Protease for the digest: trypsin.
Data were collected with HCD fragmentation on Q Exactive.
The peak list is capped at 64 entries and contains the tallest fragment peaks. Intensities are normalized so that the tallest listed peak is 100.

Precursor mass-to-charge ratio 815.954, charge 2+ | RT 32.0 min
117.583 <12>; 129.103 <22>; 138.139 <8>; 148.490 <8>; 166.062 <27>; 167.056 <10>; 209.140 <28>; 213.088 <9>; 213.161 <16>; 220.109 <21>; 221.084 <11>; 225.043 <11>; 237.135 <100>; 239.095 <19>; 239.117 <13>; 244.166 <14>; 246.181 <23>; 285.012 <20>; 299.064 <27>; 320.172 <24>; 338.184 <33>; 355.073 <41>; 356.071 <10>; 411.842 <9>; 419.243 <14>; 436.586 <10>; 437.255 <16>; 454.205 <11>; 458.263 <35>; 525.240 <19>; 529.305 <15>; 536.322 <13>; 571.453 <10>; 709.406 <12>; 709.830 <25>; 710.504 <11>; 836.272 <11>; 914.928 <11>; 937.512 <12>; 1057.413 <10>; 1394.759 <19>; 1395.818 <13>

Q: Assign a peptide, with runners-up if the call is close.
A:
1. VHTVVISTQHAPDVK (0.99)

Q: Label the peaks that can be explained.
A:
* 129.103 = y1-18
* 209.140 = a2
* 213.088 = PD internal
* 213.161 = VI internal
* 237.135 = b2
* 239.117 = HT internal
* 246.181 = y2
* 320.172 = b3-18
* 338.184 = b3
* 419.243 = b8^2+
* 437.255 = b4
* 454.205 = STQH internal
* 458.263 = y4
* 529.305 = y5
* 536.322 = b5
* 1394.759 = y13

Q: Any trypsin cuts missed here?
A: None were missed.